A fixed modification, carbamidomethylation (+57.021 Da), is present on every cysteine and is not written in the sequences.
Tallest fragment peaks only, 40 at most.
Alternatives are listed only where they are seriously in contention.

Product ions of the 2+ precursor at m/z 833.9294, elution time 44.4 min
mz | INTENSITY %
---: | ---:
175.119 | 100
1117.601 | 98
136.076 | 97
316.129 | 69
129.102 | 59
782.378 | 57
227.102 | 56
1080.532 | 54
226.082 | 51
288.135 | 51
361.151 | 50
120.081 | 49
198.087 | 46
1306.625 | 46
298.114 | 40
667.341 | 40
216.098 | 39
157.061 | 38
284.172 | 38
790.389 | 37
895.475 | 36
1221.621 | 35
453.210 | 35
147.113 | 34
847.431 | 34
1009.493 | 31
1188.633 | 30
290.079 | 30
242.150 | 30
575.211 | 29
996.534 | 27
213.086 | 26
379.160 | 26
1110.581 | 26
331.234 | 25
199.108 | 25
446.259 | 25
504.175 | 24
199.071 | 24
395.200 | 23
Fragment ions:
129.102,y1-H2O
147.113,y1
284.172,y2
288.135,a2
298.114,b2-H2O
316.129,b2
395.200,y3-H2O
996.534,y9
1110.581,y10
1221.621,y11-NH3
Candidate sequences:
* EWIQNTLGVNVEHK | probable, 90%
PTMs: none | Theoretical neutral mass: 1665.8475 Da | Error: -1.9 ppm | Matched intensity: 24% | Backbone bonds with an ion: 5 of 13 | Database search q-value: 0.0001 | Source protein: Alkyldihydroxyacetonephosphate synthase, peroxisomal (AGPS, O00116) | Taxon: Homo sapiens | Neutral mass: 1665.844 Da | Order not fixed by the main ion series: E1-W2, I3-Q4, T6-E12

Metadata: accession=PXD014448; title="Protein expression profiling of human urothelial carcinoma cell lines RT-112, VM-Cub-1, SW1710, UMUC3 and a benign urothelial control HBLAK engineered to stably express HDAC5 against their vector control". The material is from Homo sapiens. Cells lysed in urea/thiourea/CHAPS buffer, proteins stacked in acrylamide gel, in-gel trypsin digestion; label-free LC-MS on Ultimate 3000 RSLC with 2 h gradient and Q Exactive Plus, data-dependent top10; MaxQuant LFQ. Sample conditions: strain: SW1710; material: cultured cells; genotype: empty vector control; health: urothelial carcinoma; medium: DMEM GlutaMAX with 10% fetal calf serum. Proteins were subjected to digestion with trypsin. Peptide fragmentation: HCD.